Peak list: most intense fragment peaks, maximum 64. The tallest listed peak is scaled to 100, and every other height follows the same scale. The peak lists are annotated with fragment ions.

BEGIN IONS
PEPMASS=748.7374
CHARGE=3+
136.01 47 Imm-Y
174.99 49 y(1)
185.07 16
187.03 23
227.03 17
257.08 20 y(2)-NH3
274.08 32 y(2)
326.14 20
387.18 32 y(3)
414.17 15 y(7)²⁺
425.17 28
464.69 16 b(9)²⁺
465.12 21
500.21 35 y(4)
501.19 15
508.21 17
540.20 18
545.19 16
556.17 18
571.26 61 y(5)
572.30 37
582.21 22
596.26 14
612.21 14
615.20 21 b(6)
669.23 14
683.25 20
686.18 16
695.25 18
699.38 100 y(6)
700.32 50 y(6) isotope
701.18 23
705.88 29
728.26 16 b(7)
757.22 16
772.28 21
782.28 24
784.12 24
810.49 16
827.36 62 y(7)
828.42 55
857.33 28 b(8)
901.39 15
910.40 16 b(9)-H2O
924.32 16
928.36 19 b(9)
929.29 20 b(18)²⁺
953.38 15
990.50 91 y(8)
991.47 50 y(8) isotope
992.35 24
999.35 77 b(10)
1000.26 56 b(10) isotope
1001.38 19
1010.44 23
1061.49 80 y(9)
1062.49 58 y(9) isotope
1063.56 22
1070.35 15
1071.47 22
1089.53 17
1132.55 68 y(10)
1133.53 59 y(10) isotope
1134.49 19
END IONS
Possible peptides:
1. GDKAENIEAAIAAYQQALLVR	0.99
Precursor mass error: -0.3 ppm | Bonds covered: 15 of 20 | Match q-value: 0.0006 | Measured neutral mass: 2243.190 Da

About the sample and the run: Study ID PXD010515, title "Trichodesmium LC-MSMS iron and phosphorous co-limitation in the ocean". Species sampled: Trichodesmium erythraeum IMS101. Cleavage enzyme: trypsin. MS instrument: Orbitrap Fusion. MS2 resolution: low (0.5 m/z tolerance).